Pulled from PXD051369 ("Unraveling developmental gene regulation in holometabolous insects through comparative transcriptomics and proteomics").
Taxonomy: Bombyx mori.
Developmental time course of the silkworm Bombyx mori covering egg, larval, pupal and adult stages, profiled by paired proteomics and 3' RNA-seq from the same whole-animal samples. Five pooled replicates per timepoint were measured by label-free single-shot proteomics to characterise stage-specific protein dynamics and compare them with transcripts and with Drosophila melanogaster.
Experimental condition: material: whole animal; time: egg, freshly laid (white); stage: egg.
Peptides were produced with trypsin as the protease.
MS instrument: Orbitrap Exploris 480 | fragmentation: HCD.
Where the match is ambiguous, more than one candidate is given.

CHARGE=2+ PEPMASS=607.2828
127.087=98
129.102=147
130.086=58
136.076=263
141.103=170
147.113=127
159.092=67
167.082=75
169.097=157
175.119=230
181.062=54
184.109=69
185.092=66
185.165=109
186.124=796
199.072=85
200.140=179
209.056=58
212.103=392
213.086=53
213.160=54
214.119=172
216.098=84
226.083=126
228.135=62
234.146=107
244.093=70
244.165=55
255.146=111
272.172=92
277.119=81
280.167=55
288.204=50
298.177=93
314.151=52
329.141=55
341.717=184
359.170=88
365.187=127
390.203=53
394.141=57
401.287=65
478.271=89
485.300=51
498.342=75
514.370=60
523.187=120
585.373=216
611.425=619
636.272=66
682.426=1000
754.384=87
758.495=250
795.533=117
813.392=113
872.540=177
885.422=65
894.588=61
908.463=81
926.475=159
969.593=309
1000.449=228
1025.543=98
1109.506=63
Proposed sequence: NVDMFELMSK
Conf.: very high, 99%
Modified residues: none
Theoretical neutral mass: 1212.5519 Da
Error: -0.7 ppm
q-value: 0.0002
Source protein: DNA replication licensing factor MCM3 (101738840, A0A8R2AGM5)
Protein positions: 290-299
Organism: Bombyx mori
Measured neutral mass: 1212.551 Da
Peak assignments: y1 147.11, y2 234.15, y3 365.19, y4 478.27, y6 754.38, y7 885.42, y8 1000.45, b2 214.12, y1-H2O 129.10, y1-NH3 130.09, a2 186.12, internal FEL 390.20, internal DMF 394.14, internal DMFE 523.19
Probably co-isolated: ENPNFPILIR, 2+, precursor 606.84. Ions: y1 175.12, b2 244.09, y2 288.20, y3 401.29, y4 514.37, y5 611.43, y6 758.50, y7 872.54, y8 969.59